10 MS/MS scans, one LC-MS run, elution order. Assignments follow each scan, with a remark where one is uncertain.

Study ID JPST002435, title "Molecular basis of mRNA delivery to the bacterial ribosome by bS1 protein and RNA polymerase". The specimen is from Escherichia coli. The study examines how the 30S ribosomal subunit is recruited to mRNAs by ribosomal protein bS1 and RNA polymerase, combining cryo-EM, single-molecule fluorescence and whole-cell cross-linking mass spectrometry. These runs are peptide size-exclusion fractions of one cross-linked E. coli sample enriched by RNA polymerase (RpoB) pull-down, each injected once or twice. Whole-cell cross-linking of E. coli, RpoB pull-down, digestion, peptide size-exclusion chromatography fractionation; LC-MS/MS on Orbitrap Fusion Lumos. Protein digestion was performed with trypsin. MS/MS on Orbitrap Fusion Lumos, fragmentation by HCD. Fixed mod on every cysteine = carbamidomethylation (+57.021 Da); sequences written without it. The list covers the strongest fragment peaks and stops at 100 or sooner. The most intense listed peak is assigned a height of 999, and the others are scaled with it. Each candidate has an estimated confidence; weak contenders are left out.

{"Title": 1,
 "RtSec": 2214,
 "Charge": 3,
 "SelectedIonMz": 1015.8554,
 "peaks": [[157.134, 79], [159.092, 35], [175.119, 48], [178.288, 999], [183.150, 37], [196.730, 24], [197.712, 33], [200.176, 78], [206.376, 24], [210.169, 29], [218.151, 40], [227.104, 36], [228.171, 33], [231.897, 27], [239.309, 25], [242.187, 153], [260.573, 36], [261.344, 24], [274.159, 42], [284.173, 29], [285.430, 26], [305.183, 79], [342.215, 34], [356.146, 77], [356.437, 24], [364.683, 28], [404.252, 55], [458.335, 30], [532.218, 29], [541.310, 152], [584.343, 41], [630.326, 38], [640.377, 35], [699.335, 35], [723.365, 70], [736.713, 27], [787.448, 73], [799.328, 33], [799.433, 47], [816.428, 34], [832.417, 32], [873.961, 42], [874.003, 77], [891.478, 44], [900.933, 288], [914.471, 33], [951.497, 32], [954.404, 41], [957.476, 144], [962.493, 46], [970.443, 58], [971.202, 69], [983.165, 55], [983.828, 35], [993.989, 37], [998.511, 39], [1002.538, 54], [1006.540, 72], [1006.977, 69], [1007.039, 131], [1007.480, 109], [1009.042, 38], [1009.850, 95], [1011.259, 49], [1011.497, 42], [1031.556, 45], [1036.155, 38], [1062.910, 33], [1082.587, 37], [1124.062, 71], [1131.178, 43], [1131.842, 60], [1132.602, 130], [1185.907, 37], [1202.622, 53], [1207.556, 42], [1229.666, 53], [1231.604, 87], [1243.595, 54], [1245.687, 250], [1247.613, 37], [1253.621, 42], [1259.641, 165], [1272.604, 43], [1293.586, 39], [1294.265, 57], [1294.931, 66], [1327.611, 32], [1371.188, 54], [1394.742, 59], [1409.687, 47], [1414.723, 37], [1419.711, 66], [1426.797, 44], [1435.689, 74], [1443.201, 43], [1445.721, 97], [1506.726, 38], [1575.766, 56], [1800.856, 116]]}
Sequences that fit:
- VKNELSQYGILPEEWGGE(+14.02)SQFVHVSAK [highly likely]
Modifications: methylation on E18 | Formula: C138H209N35O43 | Bonds covered: 17 of 26 | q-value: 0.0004 | Neutral mass: 3044.544 Da | Order not shown by the fragments: V1-K2, E4-L5, S6-Q7, G9-I10, P12-E14, G17-E18, S19-Q20, A26-K27
Ion assignments:
y16++: 900.933
b11+: 1245.687
y12+: 1259.641
y5+: 541.310
y17++: 957.476
b10+: 1132.602
y16+: 1800.856
y13+: 1445.721
parent-H2O+++: 1009.850
y22++: 1231.604
y3+: 305.183
a2+: 200.176
PEE internal: 356.146
y7+: 787.448
y20++: 1124.062
y13++: 723.365
y4+: 404.252
y9+: 1002.538
b24++: 1371.188
y11+: 1202.622
b7+: 799.433
y25++: 1409.687
b8+: 962.493
b5+: 584.343
y2+: 218.151
y12++: 630.326
y6+: 640.377
W immonium: 159.092
b3+: 342.215
b2+: 228.171

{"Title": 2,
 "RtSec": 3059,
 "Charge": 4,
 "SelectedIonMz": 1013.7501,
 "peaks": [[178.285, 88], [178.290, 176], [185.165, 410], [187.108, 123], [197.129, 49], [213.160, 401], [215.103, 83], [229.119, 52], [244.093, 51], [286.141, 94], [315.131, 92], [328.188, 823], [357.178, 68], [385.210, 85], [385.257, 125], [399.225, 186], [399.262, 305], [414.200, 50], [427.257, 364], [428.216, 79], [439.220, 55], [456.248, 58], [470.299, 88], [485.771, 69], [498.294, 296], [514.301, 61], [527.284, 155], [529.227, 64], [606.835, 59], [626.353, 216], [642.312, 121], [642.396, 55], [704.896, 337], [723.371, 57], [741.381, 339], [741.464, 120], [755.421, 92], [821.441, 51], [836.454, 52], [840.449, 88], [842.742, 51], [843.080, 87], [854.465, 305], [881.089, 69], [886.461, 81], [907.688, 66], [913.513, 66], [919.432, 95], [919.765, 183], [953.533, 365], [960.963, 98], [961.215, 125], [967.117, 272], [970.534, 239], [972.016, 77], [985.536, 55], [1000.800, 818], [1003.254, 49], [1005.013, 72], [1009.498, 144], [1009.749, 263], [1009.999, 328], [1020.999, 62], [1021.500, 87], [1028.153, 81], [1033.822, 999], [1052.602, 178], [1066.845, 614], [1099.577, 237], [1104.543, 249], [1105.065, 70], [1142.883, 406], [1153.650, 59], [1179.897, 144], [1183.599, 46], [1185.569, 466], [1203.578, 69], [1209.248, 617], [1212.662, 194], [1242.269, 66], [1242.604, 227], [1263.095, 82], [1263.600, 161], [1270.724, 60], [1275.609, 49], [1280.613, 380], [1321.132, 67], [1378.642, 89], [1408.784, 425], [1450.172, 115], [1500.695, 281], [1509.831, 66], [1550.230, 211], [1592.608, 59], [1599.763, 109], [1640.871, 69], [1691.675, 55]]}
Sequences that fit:
- LVDVAQDLVVTE(+14.02)DDCGTHEGIMMTPVIEGGDVKEPLR [more likely than not]
- LVDVAQDLVVTED(+14.02)DCGTHEGIMMTPVIEGGDVKEPLR [less likely]
Too few site-determining ions to place the modification firmly.
Neutral mass: 4050.971 Da
Ion assignments, taking the likeliest candidate:
y28+++: 1033.822
b3+: 328.188
y27+++: 1000.800
y33+++: 1209.248
y29+++: 1066.845
y32+++: 1185.569
y13+: 1408.784
a2+: 185.165
y31+++: 1142.883
b2+: 213.160
y35+++: 1280.613
b9+: 953.533
b4+: 427.257
b7+: 741.381
y13++: 704.896
parent-NH3++++ 2nd isotope: 1009.999
b8+: 854.465
a4+: 399.262
b5+: 498.294
y27++: 1500.695
y26+++: 967.117
parent-NH3++++ isotope: 1009.749
y9+: 970.534
y10+: 1099.577
y34+++ isotope: 1242.604
b6+: 626.353
y28++: 1550.230
y11+: 1212.662
VIEG internal: 399.225
y25+++ isotope: 919.765
b10+: 1052.602
parent-NH3++++: 1009.498
y3+: 385.257
VD-CO internal: 187.108
y6+: 741.464
y26++: 1450.172
y29++: 1599.763
y25+++: 919.432
DVA internal: 286.141
AQD internal: 315.131
y14++: 755.421
y25++: 1378.642
a5+: 470.299
y23+++ isotope: 843.080
VDVA internal: 385.210
VD internal: 215.103
y16++: 886.461
AQDL internal: 428.216
y15+: 1640.871
y24+++: 881.089
y9++: 485.771
QDL internal: 357.178
y24++: 1321.132
y8+: 913.513
y34+++: 1242.269
y14+: 1509.831
y4+: 514.301
b11+: 1153.650
y11++: 606.835
QDLV internal: 456.248
b7-H2O+: 723.371
y5+: 642.396
b8-H2O+: 836.454
DL internal: 229.119
y23+++: 842.742
QD internal: 244.093
DVAQ internal: 414.200
PV internal: 197.129
y22++: 1183.599

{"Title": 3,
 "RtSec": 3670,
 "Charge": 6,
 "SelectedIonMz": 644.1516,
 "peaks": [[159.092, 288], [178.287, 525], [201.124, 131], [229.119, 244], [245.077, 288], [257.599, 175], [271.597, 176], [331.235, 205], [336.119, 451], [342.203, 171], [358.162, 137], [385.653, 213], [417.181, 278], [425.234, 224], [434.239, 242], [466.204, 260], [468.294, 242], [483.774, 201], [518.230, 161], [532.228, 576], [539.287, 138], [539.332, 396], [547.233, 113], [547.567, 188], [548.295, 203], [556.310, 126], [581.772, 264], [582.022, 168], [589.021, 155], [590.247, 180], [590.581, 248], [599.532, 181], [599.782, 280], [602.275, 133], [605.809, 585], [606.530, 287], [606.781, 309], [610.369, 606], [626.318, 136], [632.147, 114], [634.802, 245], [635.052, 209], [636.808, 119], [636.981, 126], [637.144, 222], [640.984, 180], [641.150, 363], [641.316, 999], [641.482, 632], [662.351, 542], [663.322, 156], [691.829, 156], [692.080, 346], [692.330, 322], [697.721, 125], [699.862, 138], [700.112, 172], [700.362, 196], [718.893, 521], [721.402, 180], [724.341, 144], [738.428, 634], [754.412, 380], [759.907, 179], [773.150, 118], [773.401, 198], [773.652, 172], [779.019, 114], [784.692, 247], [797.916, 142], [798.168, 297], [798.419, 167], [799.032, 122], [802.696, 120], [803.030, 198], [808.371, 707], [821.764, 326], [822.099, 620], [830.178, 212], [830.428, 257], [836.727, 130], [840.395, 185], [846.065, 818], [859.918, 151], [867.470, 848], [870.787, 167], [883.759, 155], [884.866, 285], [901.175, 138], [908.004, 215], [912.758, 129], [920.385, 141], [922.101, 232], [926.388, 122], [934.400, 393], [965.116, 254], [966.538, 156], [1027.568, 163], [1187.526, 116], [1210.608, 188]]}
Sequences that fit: unassigned
Neutral mass: 3858.866 Da

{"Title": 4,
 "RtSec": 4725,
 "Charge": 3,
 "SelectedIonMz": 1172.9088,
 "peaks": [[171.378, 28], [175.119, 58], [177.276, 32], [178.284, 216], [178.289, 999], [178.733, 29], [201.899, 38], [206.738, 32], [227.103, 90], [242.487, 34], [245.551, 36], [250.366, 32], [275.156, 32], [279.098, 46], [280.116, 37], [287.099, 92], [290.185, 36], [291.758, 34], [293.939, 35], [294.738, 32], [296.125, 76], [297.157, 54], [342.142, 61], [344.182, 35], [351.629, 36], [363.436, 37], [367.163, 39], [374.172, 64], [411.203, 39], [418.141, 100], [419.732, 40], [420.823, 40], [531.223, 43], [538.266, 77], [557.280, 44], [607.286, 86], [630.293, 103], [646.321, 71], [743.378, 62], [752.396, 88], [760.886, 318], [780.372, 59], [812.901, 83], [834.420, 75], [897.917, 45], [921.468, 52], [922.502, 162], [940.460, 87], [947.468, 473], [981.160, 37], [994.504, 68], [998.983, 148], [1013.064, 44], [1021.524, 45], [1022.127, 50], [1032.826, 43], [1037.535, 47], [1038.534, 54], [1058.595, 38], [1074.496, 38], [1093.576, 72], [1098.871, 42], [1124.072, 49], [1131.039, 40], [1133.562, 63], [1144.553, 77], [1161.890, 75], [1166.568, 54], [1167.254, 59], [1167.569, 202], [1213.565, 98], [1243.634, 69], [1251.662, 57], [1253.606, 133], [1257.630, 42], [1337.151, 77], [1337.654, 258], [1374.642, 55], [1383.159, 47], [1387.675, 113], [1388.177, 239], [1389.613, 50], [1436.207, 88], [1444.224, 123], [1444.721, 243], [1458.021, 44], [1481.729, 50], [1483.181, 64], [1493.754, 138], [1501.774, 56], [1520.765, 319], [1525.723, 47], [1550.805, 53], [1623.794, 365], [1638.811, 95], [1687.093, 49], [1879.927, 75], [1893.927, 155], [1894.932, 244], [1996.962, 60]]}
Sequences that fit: unidentified
Neutral mass: 3515.705 Da

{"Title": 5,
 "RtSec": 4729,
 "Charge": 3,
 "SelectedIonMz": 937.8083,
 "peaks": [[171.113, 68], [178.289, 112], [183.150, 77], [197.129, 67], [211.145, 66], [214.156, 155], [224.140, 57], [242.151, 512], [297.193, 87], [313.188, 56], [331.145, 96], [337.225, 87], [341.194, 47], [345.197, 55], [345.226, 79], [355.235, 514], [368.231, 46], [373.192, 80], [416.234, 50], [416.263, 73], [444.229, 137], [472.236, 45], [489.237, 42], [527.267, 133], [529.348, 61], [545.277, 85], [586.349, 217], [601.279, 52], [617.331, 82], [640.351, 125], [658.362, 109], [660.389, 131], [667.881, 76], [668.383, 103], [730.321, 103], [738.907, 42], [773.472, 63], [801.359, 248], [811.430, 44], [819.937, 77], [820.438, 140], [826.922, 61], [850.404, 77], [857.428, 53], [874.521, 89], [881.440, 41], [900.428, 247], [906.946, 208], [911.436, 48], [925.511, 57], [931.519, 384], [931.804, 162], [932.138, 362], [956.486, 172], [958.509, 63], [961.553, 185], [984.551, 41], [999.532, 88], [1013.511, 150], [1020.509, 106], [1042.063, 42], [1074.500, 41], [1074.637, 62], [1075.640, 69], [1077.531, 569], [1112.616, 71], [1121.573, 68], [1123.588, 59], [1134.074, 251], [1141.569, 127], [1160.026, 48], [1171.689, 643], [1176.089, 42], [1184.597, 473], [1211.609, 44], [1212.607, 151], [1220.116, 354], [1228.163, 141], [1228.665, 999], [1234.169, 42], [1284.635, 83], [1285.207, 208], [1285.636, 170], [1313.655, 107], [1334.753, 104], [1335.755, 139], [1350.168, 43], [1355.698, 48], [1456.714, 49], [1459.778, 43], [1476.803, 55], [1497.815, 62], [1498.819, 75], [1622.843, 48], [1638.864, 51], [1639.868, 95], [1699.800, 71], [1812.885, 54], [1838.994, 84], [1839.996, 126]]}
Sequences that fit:
- LGAMATINQVIDQE(+14.02)TAQLVAEEMGHK [highly likely]
Modifications: methylation on E14 | Formula: C119H199N33O41S2 | Bonds covered: 21 of 25 | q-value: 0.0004 | Neutral mass: 2810.403 Da | Order not shown by the fragments: L1-G2, D12-Q13, G24-K26
Ion assignments:
y19++: 1077.531
b3+: 242.151
y21++: 1184.597
parent-NH3+++: 932.138
y22++: 1220.116
y20++: 1134.074
y7+: 801.359
y8+: 900.428
y16++: 906.946
y17++: 956.486
y23++: 1285.636
parent-H2O+++: 931.804
a3+: 214.156
y11+: 1212.607
y9+: 1013.511
b5+: 444.229
b6-H2O+: 527.267
y10+: 1141.569
b7-H2O+: 640.351
b7+: 658.362
y12+: 1313.655
y18++: 1020.509
y6+: 730.321
GAMA internal: 331.145
b10+: 999.532
b6+: 545.277
b4+: 373.192
y15++: 850.404
b11+: 1112.616
y15+: 1699.800
b2+: 171.113
b3-H2O+: 224.140
AQL internal: 313.188
a4+: 345.197
y16+: 1812.885
y23+++: 857.428
y5+: 601.279
a5+: 416.234
y13+: 1456.714
b13+: 1355.698
y3+: 341.194
y4+: 472.236
y22-NH3++: 1211.609
y21-NH3++: 1176.089

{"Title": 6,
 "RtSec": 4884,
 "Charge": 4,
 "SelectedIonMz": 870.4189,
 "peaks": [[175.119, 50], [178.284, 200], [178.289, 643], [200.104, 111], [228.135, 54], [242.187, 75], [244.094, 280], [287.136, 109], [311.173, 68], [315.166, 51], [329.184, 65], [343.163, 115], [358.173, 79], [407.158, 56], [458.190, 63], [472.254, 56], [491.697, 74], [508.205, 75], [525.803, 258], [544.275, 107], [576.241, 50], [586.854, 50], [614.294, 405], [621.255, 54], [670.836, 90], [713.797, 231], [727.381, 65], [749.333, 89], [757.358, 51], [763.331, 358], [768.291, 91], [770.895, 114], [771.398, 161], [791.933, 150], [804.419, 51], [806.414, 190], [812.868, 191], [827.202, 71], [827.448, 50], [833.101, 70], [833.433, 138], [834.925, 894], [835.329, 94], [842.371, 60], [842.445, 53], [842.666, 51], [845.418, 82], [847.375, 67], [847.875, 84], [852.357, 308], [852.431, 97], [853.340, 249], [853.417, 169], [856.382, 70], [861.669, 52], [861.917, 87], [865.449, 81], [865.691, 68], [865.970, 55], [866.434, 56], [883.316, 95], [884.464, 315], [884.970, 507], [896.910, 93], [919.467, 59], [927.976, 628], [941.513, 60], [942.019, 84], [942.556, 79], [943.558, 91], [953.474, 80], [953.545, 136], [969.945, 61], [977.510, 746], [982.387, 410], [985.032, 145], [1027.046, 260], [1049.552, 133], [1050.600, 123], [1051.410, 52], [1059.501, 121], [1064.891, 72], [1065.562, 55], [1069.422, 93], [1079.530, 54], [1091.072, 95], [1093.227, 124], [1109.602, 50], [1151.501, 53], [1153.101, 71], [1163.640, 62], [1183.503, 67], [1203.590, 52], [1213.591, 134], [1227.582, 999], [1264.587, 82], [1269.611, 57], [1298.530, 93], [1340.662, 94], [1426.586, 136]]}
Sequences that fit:
- DQVDYM(+15.99)DVSTQQVVSVGASLIPFLE(+14.02)HDDANR [about even]
- DQVDYM(+15.99)DVSTQQVVSVGASLIPFLEHD(+14.02)DANR [less likely]
- DQVDYM(+15.99)DVSTQQVVSVGASLIPFLEHDD(+14.02)ANR [less likely]
Too few site-determining ions to place the modification firmly.
Neutral mass: 3477.646 Da
Ion assignments, taking the likeliest candidate:
y10+: 1227.582
y15++: 834.925
y18++: 977.510
y17++: 927.976
y16++ isotope: 884.970
b8+: 982.387
y10++: 614.294
y16++: 884.464
y7-H2O+: 852.357
b2+: 244.094
y19++: 1027.046
y7-NH3+: 853.340
y14++: 806.414
y13++ isotope: 771.398
y23+++ isotope: 833.433
b12+: 1426.586
b3+: 343.163
y13++: 770.895
b7+: 883.316
y20++: 1091.072
y11+: 1340.662
b11+: 1298.530
b9+: 1069.422
b6+: 768.291
y11++: 670.836
y26+++: 953.474
TQQ internal: 358.173
y23+++: 833.101
GASL internal: 329.184
y12++: 727.381
b4+: 458.190
y17-NH3++: 919.467
b5+: 621.255
QV internal: 228.135
b9-H2O+: 1051.410
a3+: 315.166
y1+: 175.119

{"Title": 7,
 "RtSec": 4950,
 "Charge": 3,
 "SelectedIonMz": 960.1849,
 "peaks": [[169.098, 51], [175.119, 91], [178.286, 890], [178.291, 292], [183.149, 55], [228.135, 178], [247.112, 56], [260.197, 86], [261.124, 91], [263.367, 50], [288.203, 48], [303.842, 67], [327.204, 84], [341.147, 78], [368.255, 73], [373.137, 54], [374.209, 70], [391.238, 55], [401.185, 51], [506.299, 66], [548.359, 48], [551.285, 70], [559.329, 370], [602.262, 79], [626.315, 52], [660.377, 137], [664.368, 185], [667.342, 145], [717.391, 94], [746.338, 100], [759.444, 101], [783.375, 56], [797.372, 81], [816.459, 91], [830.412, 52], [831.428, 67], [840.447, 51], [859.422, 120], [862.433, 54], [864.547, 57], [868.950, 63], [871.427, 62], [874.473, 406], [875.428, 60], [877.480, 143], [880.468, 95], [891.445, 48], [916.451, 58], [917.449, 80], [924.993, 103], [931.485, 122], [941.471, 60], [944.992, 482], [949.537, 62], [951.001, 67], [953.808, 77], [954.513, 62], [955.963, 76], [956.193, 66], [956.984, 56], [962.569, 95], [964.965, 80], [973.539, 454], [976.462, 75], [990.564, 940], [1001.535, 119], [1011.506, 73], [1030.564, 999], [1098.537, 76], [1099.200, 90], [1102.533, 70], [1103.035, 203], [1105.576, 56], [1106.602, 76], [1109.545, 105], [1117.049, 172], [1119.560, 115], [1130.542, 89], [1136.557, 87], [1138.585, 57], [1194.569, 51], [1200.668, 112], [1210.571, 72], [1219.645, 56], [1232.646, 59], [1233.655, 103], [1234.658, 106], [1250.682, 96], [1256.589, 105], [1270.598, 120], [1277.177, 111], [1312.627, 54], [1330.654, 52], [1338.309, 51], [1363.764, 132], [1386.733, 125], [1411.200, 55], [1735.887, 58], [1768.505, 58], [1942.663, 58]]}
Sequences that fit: unassigned
Neutral mass: 2877.533 Da

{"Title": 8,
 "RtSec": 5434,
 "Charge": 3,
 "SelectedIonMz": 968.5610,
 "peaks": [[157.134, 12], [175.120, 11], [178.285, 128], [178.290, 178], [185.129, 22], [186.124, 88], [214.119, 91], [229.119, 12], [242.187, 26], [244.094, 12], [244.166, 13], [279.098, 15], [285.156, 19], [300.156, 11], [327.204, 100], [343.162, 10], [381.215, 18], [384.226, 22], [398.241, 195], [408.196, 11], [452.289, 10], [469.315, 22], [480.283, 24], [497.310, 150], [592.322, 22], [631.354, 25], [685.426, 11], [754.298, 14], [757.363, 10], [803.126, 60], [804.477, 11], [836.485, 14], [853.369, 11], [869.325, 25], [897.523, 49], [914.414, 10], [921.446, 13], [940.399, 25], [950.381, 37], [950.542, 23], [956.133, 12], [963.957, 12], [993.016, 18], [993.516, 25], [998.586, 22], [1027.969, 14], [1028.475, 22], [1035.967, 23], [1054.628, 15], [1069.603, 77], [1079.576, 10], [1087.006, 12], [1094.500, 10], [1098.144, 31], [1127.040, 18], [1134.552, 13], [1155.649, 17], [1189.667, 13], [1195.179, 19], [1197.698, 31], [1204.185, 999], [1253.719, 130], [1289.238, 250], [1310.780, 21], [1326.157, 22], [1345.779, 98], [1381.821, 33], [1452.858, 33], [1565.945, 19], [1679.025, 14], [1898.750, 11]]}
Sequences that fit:
- NVIAVPDSLTSQLLAALKPLID(+14.02)QGGLSR [about even]
- NVIAVPDSLTSQLLAALKPLIDQGGLSR(+14.02) [less likely]
Too few site-determining ions to place the modification firmly.
Neutral mass: 2902.661 Da
Ion assignments, taking the likeliest candidate:
y23++: 1204.185
y25++: 1289.238
b4+: 398.241
b5+: 497.310
y24++: 1253.719
b3+: 327.204
y26++: 1345.779
b2+: 214.119
a2+: 186.124
y10+: 1069.603
y26+++: 897.523
y13+: 1381.821
y14+: 1452.858
y11+: 1197.698
y21++: 1098.144
LK internal: 242.187
b5-NH3+: 480.283
a5+: 469.315
IA internal: 185.129
y12+: 1310.780
y15+: 1565.945
y23-H2O++: 1195.179
b4-NH3+: 381.215
y22++: 1155.649
y20++: 1054.628
y16+: 1679.025
IA-CO internal: 157.134
y1+: 175.120
b11-H2O+: 1079.576

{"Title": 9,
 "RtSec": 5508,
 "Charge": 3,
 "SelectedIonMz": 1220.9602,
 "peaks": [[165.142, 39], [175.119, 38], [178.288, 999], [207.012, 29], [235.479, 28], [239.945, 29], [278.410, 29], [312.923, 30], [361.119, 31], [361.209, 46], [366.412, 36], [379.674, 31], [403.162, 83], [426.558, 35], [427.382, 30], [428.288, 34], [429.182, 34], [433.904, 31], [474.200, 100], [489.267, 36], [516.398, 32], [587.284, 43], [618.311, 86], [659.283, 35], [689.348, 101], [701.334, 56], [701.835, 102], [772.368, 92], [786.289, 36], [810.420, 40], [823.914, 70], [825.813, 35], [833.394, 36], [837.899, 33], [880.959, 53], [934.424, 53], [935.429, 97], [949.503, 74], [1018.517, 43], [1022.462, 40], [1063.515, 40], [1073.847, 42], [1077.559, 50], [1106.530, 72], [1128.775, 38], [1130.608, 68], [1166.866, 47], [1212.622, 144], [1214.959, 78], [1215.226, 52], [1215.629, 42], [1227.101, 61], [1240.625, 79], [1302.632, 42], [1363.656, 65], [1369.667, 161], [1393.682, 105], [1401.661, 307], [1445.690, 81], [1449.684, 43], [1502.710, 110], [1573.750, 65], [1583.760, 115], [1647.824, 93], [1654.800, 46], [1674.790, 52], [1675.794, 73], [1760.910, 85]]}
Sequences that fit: not identified
Neutral mass: 3659.859 Da

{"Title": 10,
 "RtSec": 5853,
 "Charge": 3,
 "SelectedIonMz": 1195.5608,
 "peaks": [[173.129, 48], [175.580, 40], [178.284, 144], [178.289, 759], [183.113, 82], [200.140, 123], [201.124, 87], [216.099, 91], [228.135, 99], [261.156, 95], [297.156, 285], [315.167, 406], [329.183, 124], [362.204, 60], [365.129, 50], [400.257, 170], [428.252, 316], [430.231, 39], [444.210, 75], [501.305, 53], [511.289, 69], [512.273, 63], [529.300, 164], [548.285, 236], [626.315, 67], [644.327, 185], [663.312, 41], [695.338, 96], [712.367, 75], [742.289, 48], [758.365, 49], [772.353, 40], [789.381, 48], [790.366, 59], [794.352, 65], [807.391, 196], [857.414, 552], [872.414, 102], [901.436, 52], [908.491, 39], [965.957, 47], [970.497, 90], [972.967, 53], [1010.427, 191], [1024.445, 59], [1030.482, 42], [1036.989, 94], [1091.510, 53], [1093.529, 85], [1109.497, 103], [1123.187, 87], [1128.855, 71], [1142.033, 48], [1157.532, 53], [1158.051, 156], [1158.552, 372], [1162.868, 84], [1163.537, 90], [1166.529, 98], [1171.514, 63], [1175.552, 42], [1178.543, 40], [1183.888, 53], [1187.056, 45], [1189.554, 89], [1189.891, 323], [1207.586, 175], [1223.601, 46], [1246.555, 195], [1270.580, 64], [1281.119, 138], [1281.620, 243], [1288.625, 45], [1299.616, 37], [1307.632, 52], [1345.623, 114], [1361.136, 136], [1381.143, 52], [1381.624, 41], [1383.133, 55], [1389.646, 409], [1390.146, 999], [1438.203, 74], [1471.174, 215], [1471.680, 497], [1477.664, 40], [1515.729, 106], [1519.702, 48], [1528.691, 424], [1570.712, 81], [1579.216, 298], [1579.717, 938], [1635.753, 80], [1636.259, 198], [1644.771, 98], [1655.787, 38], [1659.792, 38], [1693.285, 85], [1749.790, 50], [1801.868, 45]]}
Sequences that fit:
- VTNLTDYGCFVEIE(+14.02)EGVEGLVHVSEMDWTNK [about even]
- VTNLTDYGCFVEIEE(+14.02)GVEGLVHVSEMDWTNK [about even]
Too few site-determining ions to place the modification firmly.
Neutral mass: 3583.661 Da
Ion assignments, taking the likeliest candidate:
y24++ isotope: 1390.146
y27++ isotope: 1579.717
y25++ isotope: 1471.680
y26++: 1528.691
y24++: 1389.646
b3+: 315.167
y20++ isotope: 1158.552
parent-NH3+++: 1189.891
b4+: 428.252
y27++: 1579.216
b3-H2O+: 297.156
y22++ isotope: 1281.620
y4+: 548.285
y25++: 1471.174
y28++ isotope: 1636.259
b7+: 807.391
y10+: 1246.555
y8+: 1010.427
b6+: 644.327
y21++: 1207.586
a4+: 400.257
b5+: 529.300
y20++: 1158.051
y22++: 1281.119
y23++: 1361.136
TNL internal: 329.183
NL-CO internal: 200.140
y11+: 1345.623
y13+: 1515.729
y9+: 1109.497
NL internal: 228.135
y14+: 1644.771
y2+: 261.156
y18++: 1036.989
TN internal: 216.099
parent-H2O+++: 1189.554
b2+: 201.124
y19++: 1093.529
b2-H2O+: 183.113
y27-NH3++: 1570.712
y28++: 1635.753
NLTD internal: 444.210
y29+++: 1128.855
b5-H2O+: 511.289
b6-H2O+: 626.315
y6+: 794.352
b11+: 1270.580
b10+: 1171.514
b5-NH3+: 512.273
y3+: 362.204
b9+: 1024.445
b7-NH3+: 790.366
a5+: 501.305
y24-NH3++: 1381.143
GCF internal: 365.129
y13++: 758.365
b7-H2O+: 789.381
a2+: 173.129
b12-H2O+: 1381.624
y5+: 663.312
TNLT internal: 430.231